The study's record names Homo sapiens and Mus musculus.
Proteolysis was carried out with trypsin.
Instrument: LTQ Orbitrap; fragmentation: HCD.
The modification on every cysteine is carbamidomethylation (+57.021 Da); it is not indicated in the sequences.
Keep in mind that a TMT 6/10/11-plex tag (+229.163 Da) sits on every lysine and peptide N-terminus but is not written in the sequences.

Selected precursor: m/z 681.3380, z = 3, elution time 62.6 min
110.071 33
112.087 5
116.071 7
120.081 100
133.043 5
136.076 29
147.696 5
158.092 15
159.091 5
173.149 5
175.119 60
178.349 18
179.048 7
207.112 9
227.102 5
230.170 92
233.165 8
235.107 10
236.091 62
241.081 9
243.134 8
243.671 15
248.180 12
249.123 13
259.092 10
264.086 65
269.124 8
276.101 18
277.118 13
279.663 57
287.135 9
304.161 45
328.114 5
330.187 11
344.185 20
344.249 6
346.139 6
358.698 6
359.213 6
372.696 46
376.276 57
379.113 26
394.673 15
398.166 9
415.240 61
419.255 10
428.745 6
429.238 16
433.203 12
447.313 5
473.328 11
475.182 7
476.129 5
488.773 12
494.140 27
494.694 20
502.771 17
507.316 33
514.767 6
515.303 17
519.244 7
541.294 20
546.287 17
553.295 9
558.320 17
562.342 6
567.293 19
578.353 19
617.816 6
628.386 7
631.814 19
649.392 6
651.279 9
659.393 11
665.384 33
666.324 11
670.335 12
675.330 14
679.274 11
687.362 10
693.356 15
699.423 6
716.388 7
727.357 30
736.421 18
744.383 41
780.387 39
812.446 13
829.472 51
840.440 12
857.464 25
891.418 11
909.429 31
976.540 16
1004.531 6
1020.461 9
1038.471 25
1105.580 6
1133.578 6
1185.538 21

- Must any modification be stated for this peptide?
  No, none to report.

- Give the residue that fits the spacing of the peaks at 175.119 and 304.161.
  The gap equals 129.042 and corresponds to glutamate (E), which has a residue mass of 129.043.

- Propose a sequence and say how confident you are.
  #1 RGDEGIFEESFIEER, secure, 99%

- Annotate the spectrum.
  120.081 [Imm-F], 230.170 [tag ion], 175.119 [y1], 279.663 [b3 2+], 829.472 [a6], 372.696 [b5 2+], 304.161 [y2], 744.383 [b5], 780.387 [y6], 909.429 [y7], 727.357 [b5-NH3], 857.464 [b6], 1038.471 [y8], 1185.538 [y9], 344.185 [b4 2+], 541.294 [b3-NH3], 631.814 [b9 2+], 567.293 [b8 2+], 558.320 [b3], 502.771 [b7 2+], 546.287 [y4], 429.238 [b6 2+], 976.540 [a7], 693.356 [y5], 158.092 [y1-NH3], 675.330 [b10 2+], 277.118 [int(FE)], 249.123 [int(FE-CO)], 840.440 [b6-NH3], 433.203 [y3], 670.335 [b4-NH3], 891.418 [y7-H2O], 666.324 [b10-H2O 2+], 235.107 [int(SF)], 259.092 [int(EE)], 687.362 [b4], 287.135 [y2-NH3], 207.112 [int(SF-CO)], 1020.461 [y8-H2O], 241.081 [int(EE-H2O)], 243.134 [int(IE)], 716.388 [a5], 519.244 [int(IFEE)], 1133.578 [b8], 1105.580 [a8], 1004.531 [b7], 112.087 [Imm-R-NH3]

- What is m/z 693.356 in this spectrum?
  m/z: 693.356 | Ion: y5 | Description: the last 5 residues (FIEER), charge 1+